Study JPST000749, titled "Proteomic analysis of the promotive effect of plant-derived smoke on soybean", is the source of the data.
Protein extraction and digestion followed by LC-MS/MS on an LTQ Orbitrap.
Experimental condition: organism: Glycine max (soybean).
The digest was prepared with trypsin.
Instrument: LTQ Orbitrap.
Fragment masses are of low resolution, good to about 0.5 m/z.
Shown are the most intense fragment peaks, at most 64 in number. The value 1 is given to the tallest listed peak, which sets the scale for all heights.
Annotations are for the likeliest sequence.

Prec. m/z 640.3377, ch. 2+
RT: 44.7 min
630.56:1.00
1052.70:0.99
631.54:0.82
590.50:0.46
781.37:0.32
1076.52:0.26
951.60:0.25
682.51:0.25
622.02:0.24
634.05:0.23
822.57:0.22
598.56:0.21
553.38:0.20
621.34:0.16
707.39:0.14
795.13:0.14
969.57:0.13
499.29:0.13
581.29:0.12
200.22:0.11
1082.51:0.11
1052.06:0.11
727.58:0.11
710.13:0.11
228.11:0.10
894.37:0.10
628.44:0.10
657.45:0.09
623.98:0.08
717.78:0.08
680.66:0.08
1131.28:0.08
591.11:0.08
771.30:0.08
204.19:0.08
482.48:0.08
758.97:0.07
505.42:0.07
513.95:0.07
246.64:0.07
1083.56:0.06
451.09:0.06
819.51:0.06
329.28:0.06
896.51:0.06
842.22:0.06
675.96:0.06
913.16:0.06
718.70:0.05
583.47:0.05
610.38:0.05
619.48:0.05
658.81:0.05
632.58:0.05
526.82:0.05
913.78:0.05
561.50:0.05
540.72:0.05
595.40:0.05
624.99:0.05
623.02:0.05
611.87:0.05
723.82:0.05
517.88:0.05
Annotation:
y2 +GK	204.19
y4 +WY	553.38
y5 +E	682.51
y6 +V	781.37
y7 +L	894.37
y8 +G	951.60
y9 +T	1052.70
y9++	526.82
y10++ +I	583.47
b2 +NI	228.11
b3 +T	329.28
b5 +GL	499.29
b6 +V	598.56
b7 +E	727.58
b9 +WY	1076.52
b5-NH3	482.48
b6-NH3	581.29
b8-NH3	896.51
a2	200.22
Ranked matches:
1. NITGLVEWYGK - tentative, 50%
2. NLTGLVEWYGK - tentative, 50%
I/L variants: identical fragment masses.
Observed mass: 1278.661 Da